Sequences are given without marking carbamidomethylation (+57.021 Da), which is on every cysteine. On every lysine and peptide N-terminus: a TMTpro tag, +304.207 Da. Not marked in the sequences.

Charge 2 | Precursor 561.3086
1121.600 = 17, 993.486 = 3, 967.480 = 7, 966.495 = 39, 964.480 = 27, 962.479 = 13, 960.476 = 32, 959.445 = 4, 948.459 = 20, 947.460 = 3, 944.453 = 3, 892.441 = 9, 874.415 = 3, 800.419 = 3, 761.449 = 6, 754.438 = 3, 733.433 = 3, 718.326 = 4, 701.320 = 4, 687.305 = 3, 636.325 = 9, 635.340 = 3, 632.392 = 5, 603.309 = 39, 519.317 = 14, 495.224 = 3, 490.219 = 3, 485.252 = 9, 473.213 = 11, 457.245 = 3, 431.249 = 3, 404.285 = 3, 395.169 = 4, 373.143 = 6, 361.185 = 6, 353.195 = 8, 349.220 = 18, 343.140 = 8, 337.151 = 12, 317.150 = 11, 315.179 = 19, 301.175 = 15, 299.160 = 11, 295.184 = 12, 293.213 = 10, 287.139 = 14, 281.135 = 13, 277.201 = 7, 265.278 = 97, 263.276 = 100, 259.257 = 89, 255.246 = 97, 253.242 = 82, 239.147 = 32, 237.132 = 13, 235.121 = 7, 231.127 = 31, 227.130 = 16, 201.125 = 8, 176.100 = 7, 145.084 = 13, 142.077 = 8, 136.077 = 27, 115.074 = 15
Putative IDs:
1. VDLEGER, probability 90%
Elemental formula: C41[13C]7H81N11[15N]2O17 | Calculated mass: 1120.6049 Da | Precursor mass error: -2.0 ppm | Explained intensity: 9%
What each peak is: y2-NH3 287.139, y3 361.185, b1 404.285, y4 490.219, b2 519.317, y5 603.309, b3 632.392, y6-NH3 701.320, y6 718.326, b4 761.449

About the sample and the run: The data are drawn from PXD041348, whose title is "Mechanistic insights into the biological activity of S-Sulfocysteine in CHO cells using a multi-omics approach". The origin of the sample is Cricetulus griseus. Peptides were produced with trypsin as the protease. Spectra from timsTOF Pro.